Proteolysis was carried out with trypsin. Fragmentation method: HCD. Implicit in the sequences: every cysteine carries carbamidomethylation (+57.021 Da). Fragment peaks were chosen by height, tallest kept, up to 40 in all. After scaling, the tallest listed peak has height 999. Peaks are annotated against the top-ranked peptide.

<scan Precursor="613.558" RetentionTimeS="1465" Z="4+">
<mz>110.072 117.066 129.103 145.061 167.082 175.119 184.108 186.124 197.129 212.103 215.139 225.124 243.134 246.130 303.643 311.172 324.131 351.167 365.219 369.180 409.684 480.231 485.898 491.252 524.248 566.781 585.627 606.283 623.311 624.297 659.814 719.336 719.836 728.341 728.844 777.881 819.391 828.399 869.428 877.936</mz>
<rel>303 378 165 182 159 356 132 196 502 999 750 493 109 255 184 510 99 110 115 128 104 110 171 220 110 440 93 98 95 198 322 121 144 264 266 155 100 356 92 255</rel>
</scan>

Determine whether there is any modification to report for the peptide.
No, none.

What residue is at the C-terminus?
The residue is arginine (R).

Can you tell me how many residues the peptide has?
It contains 22 residues.

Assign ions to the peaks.
175.119 -> y1 +R, 491.252 -> y3 +CR, 246.130 -> y3^2, 606.283 -> y4 +D, 303.643 -> y4^2, 409.684 -> y6^2 +PD, 566.781 -> y9^2 +VSK, 624.297 -> y10^2 +D, 659.814 -> y11^2 +A, 728.341 -> y12^2 +H, 485.898 -> y12^3, 777.881 -> y13^2 +V, 828.399 -> y14^2 +T, 877.936 -> y15^2 +V, 585.627 -> y15^3, 243.134 -> b2 +EL, 719.336 -> y12-18^2, 719.836 -> y12-17^2, 819.391 -> y14-18^2, 869.428 -> y15-17^2, 225.124 -> b2-18, 369.180 -> b4-18, 215.139 -> a2, 117.066 -> internal-GS-28, 145.061 -> internal-GS, 184.108 -> internal-PN-28, 212.103 -> internal-PN, 311.172 -> internal-PNV, 324.131 -> internal-HAD, 110.072 -> Imm-H, 728.844 -> y12^2 13C

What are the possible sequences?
{"ELGSPNVVTVHADVSKPDDCRR": 0.99}

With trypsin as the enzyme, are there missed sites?
1 found, after R21.

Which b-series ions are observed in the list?
b2.

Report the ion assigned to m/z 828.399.
The peak at m/z 828.399 is assigned to y14^2, which represents the last 14 residues (TVHADVSKPDDCRR), charge 2+.

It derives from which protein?
11-beta-hydroxysteroid dehydrogenase 1A (HSD1, P0DKC5), residues 93 to 114.